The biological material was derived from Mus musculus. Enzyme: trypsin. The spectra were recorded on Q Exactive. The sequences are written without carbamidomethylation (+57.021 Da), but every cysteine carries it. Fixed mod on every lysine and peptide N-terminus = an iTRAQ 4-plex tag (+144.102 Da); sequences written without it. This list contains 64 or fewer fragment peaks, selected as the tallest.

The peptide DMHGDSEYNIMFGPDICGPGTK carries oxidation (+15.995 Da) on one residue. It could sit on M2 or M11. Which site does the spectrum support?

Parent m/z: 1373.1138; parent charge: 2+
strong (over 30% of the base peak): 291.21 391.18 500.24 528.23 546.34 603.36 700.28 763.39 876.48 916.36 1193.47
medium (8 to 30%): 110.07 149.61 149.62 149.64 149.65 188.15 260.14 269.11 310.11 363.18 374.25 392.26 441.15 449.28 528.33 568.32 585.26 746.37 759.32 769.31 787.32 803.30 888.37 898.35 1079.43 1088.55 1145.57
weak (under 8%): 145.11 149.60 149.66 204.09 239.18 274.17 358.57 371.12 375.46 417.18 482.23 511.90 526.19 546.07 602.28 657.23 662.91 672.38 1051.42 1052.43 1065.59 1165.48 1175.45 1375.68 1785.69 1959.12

The answer is M11, corresponding to DMHGDSEYNIM[+15.9949]FGPDICGPGTK. It is M11, and not M2, that fits b2 at 391.18, b5 at 700.28 and b7 at 916.36.

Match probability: 99%
Explained peaks: 291.21 y1 +K; 392.26 y2 +T; 449.28 y3 +G; 546.34 y4 +P; 603.36 y5 +G; 763.39 y6 +C; 876.48 y7 +I; 1088.55 y9 +PD; 1145.57 y10 +G; 260.14 b1 +D; 391.18 b2 +M; 528.23 b3 +H; 585.26 b4 +G; 700.28 b5 +D; 787.32 b6 +S; 916.36 b7 +E; 1079.43 b8 +Y; 1193.47 b9 +N; 374.25 y2-H2O; 528.33 y4-H2O; 746.37 y6-NH3; 1375.68 y12-CH4SO; 769.31 b6-H2O; 898.35 b7-H2O; 1175.45 b9-H2O; 363.18 a2; 500.24 a3; 759.32 a6; 888.37 a7; 1051.42 a8; 1165.48 a9; 269.11 int MH; 310.11 int HGD; 417.18 int FGPD; 441.15 int MHGD; 110.07 immonium H; 145.11 tag ion; 1052.43 a8 M+1